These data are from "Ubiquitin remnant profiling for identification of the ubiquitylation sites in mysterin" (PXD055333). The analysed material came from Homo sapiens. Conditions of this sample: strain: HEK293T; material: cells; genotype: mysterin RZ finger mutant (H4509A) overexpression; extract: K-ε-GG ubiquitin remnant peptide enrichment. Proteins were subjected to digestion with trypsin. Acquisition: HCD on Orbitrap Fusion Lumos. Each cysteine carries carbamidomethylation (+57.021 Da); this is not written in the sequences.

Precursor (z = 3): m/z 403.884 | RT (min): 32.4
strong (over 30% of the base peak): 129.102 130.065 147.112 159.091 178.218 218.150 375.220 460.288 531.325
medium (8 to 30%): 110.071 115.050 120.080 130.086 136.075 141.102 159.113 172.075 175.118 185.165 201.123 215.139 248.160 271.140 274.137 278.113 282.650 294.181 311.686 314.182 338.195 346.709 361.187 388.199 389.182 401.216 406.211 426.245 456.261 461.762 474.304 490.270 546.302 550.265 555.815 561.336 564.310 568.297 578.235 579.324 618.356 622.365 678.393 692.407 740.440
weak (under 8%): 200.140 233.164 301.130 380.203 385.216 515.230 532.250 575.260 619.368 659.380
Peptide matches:
1. KYNWSAK(gg)AK 99%
PTMs: a diglycine remnant of ubiquitin on K7
Chemical formula: C55H84N16O15
Theoretical neutral mass: 1208.6302 Da
Explained intensity: 39%
Bond coverage: 7 of 8
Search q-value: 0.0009
Protein match: Large ribosomal subunit protein eL37 (RPL37, P61927)
Residues: 46-54
Protein's organism: Homo sapiens
Annotation: [(129.102, "y1-H2O"), (130.086, "y1-NH3"), (136.075, "immonium Y"), (147.112, "y1"), (159.091, "immonium W"), (200.140, "y2-H2O"), (201.123, "y2-NH3"), (218.150, "y2"), (361.187, "y8^3"), (385.216, "int. AK(gg)A"), (388.199, "b3-H2O"), (389.182, "b3-NH3"), (401.216, "int. SAK(gg)"), (406.211, "b3"), (460.288, "y3"), (531.325, "y4"), (575.260, "b4-NH3"), (618.356, "y5")]